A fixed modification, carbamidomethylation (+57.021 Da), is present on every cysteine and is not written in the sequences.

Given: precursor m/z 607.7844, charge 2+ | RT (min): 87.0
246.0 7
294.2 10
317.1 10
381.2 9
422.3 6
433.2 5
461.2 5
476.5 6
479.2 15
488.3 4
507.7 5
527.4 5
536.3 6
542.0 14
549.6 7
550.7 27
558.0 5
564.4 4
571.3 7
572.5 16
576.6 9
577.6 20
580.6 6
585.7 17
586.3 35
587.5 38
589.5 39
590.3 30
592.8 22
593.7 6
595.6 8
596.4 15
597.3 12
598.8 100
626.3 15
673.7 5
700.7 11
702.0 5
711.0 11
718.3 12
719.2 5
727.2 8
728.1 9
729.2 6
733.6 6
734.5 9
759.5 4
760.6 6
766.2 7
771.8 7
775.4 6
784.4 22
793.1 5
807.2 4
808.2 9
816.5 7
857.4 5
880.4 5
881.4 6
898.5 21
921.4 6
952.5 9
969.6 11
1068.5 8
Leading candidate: [Carbamyl]-AMANGTFGQFK - 0.90
Monoisotopic mass: 1213.5550 Da
Precursor error: -0.6 ppm
Cleavages seen: 10 of 10
Protein match: Probable NADH-dependent butanol dehydrogenase 1 (yugJ, O05239)
Protein's organism: Bacillus subtilis
Measured neutral mass: 1213.554 Da
Residues the ladder does not order: none
Annotation: {"b2": 246.0, "y2": 294.2, "b3": 317.1, "y3": 422.3, "y4-H2O": 461.2, "y4": 479.2, "b5": 488.3, "y10²⁺": 550.7, "b6-H2O": 571.3, "b6": 589.5, "p-H2O²⁺": 598.8, "y5": 626.3, "b7-H2O": 718.3, "b8-H2O": 775.4, "y7": 784.4, "b8": 793.1, "y8-H2O": 880.4, "y8-NH3": 881.4, "y8": 898.5, "b9": 921.4, "y9-NH3": 952.5, "y9": 969.6, "b10": 1068.5}

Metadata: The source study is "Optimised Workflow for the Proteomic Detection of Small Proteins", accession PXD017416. The sample was obtained from Bacillus subtilis subsp. subtilis str. 168. Sample details: strain: 168 trp+; material: cells; extract: Lys-C digest; method: LTQ Orbitrap Elite, CID. Fragmentation by CID. MS2 resolution: low (0.5 m/z tolerance).